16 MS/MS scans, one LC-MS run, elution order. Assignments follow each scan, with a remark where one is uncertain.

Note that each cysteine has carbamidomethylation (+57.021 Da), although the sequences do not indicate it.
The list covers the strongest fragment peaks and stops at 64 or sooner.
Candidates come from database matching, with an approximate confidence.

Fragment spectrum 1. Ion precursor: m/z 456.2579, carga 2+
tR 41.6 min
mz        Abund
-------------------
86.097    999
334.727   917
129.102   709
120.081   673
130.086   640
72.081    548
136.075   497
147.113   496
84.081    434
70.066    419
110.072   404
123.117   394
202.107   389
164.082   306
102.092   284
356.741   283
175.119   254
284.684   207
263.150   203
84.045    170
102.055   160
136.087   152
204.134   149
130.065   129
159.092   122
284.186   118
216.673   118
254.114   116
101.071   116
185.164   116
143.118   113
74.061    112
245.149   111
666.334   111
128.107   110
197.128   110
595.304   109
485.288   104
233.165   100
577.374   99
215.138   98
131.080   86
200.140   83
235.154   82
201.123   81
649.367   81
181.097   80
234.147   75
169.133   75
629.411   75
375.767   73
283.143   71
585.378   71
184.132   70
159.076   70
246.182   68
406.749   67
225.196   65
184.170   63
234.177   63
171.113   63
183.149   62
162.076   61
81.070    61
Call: [Delta:H(2)C(2)]-HVFGQAVK [0.80]
Identified fragments: 147.113 (y1+) | 246.182 (y2+) | 649.367 (y6+) | 164.082 (b1+) | 263.150 (b2+) | 595.304 (b5+) | 666.334 (b6+) | 129.102 (y1-H2O+) | 130.086 (y1-NH3+) | 136.087 (a1+) | 235.154 (a2+) | 72.081 (imm. V) | 84.045 (imm. Q-NH3) | 84.081 (imm. K-NH3) | 101.071 (imm. Q) | 110.072 (imm. H) | 120.081 (imm. F)

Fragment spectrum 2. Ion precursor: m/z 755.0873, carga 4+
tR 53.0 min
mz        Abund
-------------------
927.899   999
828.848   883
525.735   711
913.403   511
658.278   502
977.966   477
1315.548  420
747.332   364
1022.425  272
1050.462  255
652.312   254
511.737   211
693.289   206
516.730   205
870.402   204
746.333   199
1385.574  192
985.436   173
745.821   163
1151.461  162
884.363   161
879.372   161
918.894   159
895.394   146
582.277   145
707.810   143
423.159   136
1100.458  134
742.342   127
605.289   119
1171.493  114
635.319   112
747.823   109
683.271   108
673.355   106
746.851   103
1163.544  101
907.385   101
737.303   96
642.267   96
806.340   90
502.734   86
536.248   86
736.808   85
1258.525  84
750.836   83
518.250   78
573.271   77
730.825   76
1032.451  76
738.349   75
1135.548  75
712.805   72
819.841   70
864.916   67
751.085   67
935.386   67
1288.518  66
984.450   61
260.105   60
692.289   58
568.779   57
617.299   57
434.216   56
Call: [Acetyl]-EGGHIVYDHLPTPSSPHESENEECVR [0.80]
Identified fragments: 434.216 (y3+) | 806.340 (y6+) | 935.386 (y7+) | 1022.425 (y8+) | 1151.461 (y9+) | 1288.518 (y10+) | 1385.574 (y11+) | 693.289 (y11++) | 736.808 (y12++) | 828.848 (y14++) | 879.372 (y15++) | 927.899 (y16++) | 984.450 (y17++) | 423.159 (b4+) | 536.248 (b5+) | 635.319 (b6+) | 913.403 (b8+) | 1050.462 (b9+) | 525.735 (b9++) | 1163.544 (b10+) | 582.277 (b10++) | 819.841 (y14-H2O++) | 918.894 (y16-H2O++) | 617.299 (b6-H2O+) | 895.394 (b8-H2O+) | 1032.451 (b9-H2O+) | 516.730 (b9-H2O++) | 573.271 (b10-H2O++) | 1135.548 (a10+) | 750.836 (precursor-NH3++++) | 260.105 (internal CV) | 737.303 (y12++ iso1) | 751.085 (precursor-NH3++++ iso1)

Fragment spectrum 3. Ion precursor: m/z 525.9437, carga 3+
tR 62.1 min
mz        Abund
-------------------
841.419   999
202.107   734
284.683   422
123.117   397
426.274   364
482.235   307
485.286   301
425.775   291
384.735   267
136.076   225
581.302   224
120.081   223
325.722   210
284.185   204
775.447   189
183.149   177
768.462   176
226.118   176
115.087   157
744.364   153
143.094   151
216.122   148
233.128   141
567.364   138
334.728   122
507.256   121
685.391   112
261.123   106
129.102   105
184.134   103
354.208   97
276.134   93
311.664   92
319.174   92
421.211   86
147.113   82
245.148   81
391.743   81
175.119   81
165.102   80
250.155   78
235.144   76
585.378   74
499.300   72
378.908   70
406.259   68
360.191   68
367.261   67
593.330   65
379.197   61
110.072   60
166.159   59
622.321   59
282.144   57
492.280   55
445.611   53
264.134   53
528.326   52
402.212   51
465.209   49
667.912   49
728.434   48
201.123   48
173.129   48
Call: [Acetyl]-EKPQPIPYVYGSR [0.85]
Error: -0.0 ppm
Backbone bonds with an ion: 7 of 12
Identified fragments: 175.119 (y1+) | 319.174 (y3+) | 482.235 (y4+) | 581.302 (y5+) | 744.364 (y6+) | 841.419 (y7+) | 421.211 (y7++) | 622.321 (b5+) | 311.664 (b5++) | 465.209 (y4-NH3+) | 282.144 (b2-H2O+) | 379.197 (b3-H2O+) | 507.256 (b4-H2O+) | 360.191 (internal PYV) | 136.076 (imm. Y)

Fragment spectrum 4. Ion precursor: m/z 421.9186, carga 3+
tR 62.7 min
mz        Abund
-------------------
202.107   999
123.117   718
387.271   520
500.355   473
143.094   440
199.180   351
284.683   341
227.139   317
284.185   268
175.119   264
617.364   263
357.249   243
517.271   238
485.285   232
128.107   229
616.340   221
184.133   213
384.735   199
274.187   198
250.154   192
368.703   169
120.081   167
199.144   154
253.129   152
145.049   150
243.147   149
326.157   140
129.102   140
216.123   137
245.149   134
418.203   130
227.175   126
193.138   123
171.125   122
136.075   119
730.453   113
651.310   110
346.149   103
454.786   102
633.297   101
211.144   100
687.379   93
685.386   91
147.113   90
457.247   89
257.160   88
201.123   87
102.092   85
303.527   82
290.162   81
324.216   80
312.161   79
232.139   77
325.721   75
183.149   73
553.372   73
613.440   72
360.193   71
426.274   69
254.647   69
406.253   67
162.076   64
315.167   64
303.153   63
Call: [Acetyl]-HKDIDILIVR [0.85]
Error: -0.6 ppm
Backbone bonds with an ion: 5 of 9
Identified fragments: 175.119 (y1+) | 274.187 (y2+) | 387.271 (y3+) | 500.355 (y4+) | 613.440 (y5+) | 651.310 (b5+) | 326.157 (b5++) | 257.160 (y2-NH3+) | 290.162 (b2-H2O+) | 633.297 (b5-H2O+)

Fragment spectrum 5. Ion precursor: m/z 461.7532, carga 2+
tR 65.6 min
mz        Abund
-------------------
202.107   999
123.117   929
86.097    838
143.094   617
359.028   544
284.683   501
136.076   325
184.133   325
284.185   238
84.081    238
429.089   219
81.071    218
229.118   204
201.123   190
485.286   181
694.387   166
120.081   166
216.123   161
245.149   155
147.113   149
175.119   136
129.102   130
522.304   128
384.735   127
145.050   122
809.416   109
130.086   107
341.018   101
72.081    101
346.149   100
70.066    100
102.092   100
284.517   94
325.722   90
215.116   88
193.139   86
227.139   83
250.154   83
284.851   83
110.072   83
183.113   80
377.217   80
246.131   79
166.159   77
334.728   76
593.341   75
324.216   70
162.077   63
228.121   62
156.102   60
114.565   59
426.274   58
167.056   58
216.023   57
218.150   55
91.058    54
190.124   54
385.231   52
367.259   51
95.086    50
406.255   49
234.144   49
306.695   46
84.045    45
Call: IDTASLFR [0.85]
Error: -0.1 ppm
Backbone bonds with an ion: 5 of 7
Identified fragments: 175.119 (y1+) | 522.304 (y4+) | 593.341 (y5+) | 694.387 (y6+) | 809.416 (y7+) | 229.118 (b2+) | 201.123 (a2+) | 86.097 (imm. L/I) | 120.081 (imm. F)

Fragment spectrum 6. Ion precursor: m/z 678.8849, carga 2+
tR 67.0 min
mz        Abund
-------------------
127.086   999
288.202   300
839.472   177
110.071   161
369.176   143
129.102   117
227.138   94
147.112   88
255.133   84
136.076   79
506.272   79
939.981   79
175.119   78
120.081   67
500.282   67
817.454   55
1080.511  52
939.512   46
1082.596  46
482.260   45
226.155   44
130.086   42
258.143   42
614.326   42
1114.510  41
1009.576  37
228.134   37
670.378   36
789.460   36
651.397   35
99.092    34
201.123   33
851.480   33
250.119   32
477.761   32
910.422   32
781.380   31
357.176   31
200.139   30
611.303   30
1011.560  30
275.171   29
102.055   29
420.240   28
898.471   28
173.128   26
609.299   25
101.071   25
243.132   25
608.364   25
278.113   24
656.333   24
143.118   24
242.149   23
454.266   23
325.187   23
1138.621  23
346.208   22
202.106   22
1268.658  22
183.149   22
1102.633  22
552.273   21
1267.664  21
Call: [Delta:H(2)C(2)]-DLYIRPNIAQK [0.70]
Identified fragments: 147.112 (y1+) | 275.171 (y2+) | 346.208 (y3+) | 1102.633 (y9+) | 608.364 (y10++) | 255.133 (b2+) | 898.471 (b7+) | 1011.560 (b8+) | 1082.596 (b9+) | 129.102 (y1-H2O+) | 130.086 (y1-NH3+) | 258.143 (y2-NH3+) | 227.138 (a2+) | 101.071 (imm. Q) | 136.076 (imm. Y)

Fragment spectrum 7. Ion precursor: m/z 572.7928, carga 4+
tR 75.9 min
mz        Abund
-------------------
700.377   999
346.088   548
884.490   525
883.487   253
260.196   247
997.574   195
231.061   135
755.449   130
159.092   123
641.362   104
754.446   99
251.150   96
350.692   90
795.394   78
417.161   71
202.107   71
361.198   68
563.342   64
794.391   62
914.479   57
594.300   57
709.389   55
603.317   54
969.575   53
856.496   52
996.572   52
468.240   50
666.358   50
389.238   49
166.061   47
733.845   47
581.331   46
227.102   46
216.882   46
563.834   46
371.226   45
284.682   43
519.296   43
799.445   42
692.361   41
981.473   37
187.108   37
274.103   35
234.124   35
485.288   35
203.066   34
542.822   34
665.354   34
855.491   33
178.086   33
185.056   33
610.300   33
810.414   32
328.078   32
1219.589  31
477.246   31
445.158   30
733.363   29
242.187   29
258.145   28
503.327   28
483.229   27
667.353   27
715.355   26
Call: [Acetyl]-LGHNQLHYLSM[Oxidation]GGLQISSFK [0.30]
Identified fragments: 468.240 (y4+) | 581.331 (y5+) | 709.389 (y6+) | 603.317 (b10++) | 733.845 (b13++) | 692.361 (y6-NH3+) | 715.355 (y13-NH3++) | 594.300 (b10-H2O++)

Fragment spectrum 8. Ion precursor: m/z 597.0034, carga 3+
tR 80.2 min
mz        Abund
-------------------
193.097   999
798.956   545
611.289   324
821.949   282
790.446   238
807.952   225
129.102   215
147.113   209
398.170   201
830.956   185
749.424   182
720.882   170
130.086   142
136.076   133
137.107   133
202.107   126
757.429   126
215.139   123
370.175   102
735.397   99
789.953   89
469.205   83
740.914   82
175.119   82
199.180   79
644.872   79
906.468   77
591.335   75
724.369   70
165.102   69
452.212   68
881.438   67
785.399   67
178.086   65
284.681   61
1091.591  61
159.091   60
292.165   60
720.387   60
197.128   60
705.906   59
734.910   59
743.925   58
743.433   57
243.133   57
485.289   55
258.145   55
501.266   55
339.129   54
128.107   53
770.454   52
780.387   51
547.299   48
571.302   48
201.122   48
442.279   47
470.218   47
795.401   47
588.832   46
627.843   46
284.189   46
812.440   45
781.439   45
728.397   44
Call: no peptide assigned

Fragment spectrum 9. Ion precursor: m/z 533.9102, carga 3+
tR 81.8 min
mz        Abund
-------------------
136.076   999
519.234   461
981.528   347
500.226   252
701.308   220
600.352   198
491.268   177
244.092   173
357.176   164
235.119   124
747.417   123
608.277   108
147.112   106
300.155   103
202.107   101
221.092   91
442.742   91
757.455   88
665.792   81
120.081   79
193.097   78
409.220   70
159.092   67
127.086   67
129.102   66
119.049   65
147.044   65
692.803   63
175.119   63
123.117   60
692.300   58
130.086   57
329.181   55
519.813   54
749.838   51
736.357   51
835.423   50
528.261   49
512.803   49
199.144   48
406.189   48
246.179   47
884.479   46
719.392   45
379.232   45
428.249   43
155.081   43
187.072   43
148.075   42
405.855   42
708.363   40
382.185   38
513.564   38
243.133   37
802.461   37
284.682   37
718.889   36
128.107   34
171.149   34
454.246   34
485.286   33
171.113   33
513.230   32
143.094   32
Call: unidentified

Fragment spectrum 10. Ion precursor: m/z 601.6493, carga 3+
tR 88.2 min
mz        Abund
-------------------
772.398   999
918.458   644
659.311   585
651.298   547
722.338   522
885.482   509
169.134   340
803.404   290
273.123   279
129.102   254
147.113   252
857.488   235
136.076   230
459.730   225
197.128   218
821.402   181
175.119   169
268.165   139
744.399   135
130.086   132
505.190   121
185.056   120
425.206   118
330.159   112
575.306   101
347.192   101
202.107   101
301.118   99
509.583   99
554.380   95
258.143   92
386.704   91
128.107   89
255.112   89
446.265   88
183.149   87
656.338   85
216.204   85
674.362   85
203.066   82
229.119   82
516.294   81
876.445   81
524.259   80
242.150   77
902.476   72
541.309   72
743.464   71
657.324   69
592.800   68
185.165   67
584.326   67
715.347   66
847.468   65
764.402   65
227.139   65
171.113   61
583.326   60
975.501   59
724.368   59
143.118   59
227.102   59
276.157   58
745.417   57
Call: [Delta:H(2)C(2)]-FAREEIIPVAPEYDK [0.70]
Identified fragments: 147.113 (y1+) | 425.206 (y3+) | 651.298 (y5+) | 722.338 (y6+) | 821.402 (y7+) | 918.458 (y8+) | 459.730 (y8++) | 659.311 (b5+) | 330.159 (b5++) | 772.398 (b6+) | 386.704 (b6++) | 885.482 (b7+) | 541.309 (b9++) | 129.102 (y1-H2O+) | 130.086 (y1-NH3+) | 803.404 (y7-H2O+) | 744.399 (a6+) | 857.488 (a7+) | 143.118 (internal VA-CO) | 169.134 (internal PV-CO) | 171.113 (internal VA) | 197.128 (internal PV) | 227.102 (internal PE) | 268.165 (internal PVA) | 505.190 (internal PEYD) | 657.324 (internal PVAPEY) | 136.076 (imm. Y)

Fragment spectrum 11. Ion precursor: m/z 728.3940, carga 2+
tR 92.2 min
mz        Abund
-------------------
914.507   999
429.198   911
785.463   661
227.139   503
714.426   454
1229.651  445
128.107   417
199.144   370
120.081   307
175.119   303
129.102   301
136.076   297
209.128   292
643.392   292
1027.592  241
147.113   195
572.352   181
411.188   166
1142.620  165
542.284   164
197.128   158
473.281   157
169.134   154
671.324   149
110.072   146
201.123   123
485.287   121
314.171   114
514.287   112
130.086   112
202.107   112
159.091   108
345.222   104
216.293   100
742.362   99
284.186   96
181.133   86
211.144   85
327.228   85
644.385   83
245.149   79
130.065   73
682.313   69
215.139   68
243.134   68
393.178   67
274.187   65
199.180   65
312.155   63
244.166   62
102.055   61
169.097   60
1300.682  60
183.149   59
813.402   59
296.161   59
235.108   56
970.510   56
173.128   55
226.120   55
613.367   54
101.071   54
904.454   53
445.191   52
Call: [Acetyl]-LASDIEAAAVQAVR [0.85]
Error: +0.4 ppm
Backbone bonds with an ion: 13 of 13
Identified fragments: 175.119 (y1+) | 274.187 (y2+) | 345.222 (y3+) | 473.281 (y4+) | 572.352 (y5+) | 643.392 (y6+) | 714.426 (y7+) | 785.463 (y8+) | 914.507 (y9+) | 1027.592 (y10+) | 1142.620 (y11+) | 1229.651 (y12+) | 1300.682 (y13+) | 227.139 (b2+) | 314.171 (b3+) | 429.198 (b4+) | 542.284 (b5+) | 671.324 (b6+) | 742.362 (b7+) | 813.402 (b8+) | 209.128 (b2-H2O+) | 296.161 (b3-H2O+) | 411.188 (b4-H2O+) | 128.107 (a1+) | 199.144 (a2+) | 514.287 (a5+) | 215.139 (internal IE-CO) | 243.134 (internal IE) | 445.191 (internal SDIE) | 101.071 (imm. Q) | 102.055 (imm. E)

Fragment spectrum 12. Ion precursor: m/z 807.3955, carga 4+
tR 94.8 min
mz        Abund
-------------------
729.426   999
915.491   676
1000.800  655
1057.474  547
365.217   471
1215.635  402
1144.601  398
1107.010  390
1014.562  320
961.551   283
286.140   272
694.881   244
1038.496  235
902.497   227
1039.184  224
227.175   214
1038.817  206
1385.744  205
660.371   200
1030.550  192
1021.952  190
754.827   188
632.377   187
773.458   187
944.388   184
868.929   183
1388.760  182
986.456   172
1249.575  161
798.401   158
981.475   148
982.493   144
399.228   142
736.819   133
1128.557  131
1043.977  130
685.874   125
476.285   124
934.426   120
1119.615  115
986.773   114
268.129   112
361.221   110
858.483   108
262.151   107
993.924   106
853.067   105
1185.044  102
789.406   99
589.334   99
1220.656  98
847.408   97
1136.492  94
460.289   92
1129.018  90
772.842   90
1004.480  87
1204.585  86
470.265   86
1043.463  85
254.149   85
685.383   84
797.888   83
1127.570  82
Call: ILTVEDHYYEGGIGEAVSAAVVGEPGVTVTR with a calcium ion in place of two protons (+37.947 Da) (unlocalised) [0.40]
Identified fragments: 476.285 (y4+) | 632.377 (y6+) | 729.426 (y7+) | 365.217 (y7++) | 915.491 (y9+) | 1014.562 (y10+) | 868.929 (y18++) | 982.493 (y21++) | 1128.557 (y23++) | 1000.800 (y29+++) | 1038.496 (y30+++) | 227.175 (b2+) | 1021.952 (b19++) | 1057.474 (b20++) | 1107.010 (b21++) | 1185.044 (b23++) | 1249.575 (b24++) | 254.149 (internal PGV) | 268.129 (internal VGE-H2O) | 286.140 (internal VGE)

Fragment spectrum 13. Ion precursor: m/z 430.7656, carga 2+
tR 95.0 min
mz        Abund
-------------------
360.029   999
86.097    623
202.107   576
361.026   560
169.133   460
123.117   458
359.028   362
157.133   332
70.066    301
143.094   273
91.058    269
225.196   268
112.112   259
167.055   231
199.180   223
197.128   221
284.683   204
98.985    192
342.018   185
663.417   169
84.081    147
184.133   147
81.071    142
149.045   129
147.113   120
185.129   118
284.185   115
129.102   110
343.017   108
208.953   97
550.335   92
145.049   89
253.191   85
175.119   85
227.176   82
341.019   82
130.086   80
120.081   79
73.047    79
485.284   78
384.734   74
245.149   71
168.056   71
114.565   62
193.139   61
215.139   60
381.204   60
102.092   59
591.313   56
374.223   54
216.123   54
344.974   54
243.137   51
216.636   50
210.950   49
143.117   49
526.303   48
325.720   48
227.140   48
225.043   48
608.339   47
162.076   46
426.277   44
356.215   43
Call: no peptide assigned

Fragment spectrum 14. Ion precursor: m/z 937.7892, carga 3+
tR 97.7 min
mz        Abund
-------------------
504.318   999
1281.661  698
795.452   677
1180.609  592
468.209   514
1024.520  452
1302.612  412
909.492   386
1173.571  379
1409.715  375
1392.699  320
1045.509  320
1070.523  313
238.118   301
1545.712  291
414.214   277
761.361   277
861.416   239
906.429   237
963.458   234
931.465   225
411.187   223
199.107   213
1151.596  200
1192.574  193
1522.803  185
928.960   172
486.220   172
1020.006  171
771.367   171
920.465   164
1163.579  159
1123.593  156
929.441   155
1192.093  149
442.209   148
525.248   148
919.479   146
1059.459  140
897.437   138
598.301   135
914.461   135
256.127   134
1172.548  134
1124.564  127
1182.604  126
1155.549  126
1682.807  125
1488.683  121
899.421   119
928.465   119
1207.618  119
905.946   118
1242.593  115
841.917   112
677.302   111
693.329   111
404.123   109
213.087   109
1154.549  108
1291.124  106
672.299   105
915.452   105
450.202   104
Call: [Formyl]-TTPTGWTLDQCIQTGVDNPGHPFIK [0.85]
Error: +4.4 ppm
Backbone bonds with an ion: 18 of 24
Identified fragments: 504.318 (y4+) | 795.452 (y7+) | 909.492 (y8+) | 1024.520 (y9+) | 1123.593 (y10+) | 1180.609 (y11+) | 1281.661 (y12+) | 1409.715 (y13+) | 1522.803 (y14+) | 1682.807 (y15+) | 841.917 (y15++) | 905.946 (y16++) | 963.458 (y17++) | 1020.006 (y18++) | 1070.523 (y19++) | 1163.579 (y20++) | 1192.093 (y21++) | 1242.593 (y22++) | 1291.124 (y23++) | 486.220 (b5+) | 672.299 (b6+) | 1392.699 (y13-NH3+) | 897.437 (y16-NH3++) | 1154.549 (y20-H2O++) | 213.087 (b2-H2O+) | 411.187 (b4-H2O+) | 468.209 (b5-H2O+) | 199.107 (internal TP) | 238.118 (internal PTG-H2O) | 256.127 (internal PTG) | 404.123 (internal DQC) | 442.209 (internal PTGW)

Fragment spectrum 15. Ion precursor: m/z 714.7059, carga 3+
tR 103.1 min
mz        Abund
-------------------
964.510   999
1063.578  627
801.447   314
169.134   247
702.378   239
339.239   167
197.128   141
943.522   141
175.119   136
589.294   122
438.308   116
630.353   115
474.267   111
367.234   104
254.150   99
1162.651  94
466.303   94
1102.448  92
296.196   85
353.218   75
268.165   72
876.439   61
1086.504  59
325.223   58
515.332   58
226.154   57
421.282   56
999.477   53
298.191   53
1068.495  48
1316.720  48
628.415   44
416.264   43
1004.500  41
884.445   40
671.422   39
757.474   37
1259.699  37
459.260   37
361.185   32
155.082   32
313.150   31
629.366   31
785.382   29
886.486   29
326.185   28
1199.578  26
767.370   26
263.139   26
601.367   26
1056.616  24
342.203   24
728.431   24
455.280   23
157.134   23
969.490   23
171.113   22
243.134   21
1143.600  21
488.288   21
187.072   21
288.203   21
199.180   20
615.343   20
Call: [Acetyl]-RQLEESVDSLGEELVQLR [0.30]
Identified fragments: 175.119 (y1+) | 288.203 (y2+) | 416.264 (y3+) | 515.332 (y4+) | 628.415 (y5+) | 886.486 (y7+) | 943.522 (y8+) | 1056.616 (y9+) | 785.382 (b6+) | 884.445 (b7+) | 999.477 (b8+) | 1086.504 (b9+) | 1199.578 (b10+) | 767.370 (b6-H2O+) | 1068.495 (b9-H2O+)

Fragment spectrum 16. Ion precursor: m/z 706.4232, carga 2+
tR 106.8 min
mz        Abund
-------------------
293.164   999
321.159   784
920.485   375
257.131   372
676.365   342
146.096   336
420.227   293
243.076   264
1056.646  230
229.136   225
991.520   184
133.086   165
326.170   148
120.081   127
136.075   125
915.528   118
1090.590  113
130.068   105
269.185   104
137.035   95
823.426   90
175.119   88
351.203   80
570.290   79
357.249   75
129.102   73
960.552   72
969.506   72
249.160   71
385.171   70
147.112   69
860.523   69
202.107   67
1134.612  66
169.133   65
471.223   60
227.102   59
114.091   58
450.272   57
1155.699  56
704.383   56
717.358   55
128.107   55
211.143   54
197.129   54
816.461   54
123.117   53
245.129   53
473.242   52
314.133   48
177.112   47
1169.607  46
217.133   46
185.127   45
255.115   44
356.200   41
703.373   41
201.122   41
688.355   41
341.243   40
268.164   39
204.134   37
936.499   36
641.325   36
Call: [Delta:H(2)C(2)]-MVVPVAALFTPLK [0.35]
Identified fragments: 147.112 (y1+) | 357.249 (y3+) | 860.523 (y8+) | 1056.646 (y10+) | 257.131 (b2+) | 356.200 (b3+) | 129.102 (y1-H2O+) | 130.068 (a1+) | 229.136 (a2+) | 120.081 (imm. F)

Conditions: The sample material stems from Mus musculus. The study asks whether glycolipid- and galectin-driven (GL-Lect) endocytosis operates in mouse intestinal enterocytes. Galectins in jejunum enterocyte lysates were enriched with lactose beads and identified by MS. His-tagged galectin-3 bound to jejunum (versus PBS alone) was pulled down with Ni-NTA to identify its binding partners. Conditions of this sample: strain: C57BL/6; material: jejunum enterocytes. Enzymatic digestion was performed using trypsin. Ions fragmented via HCD.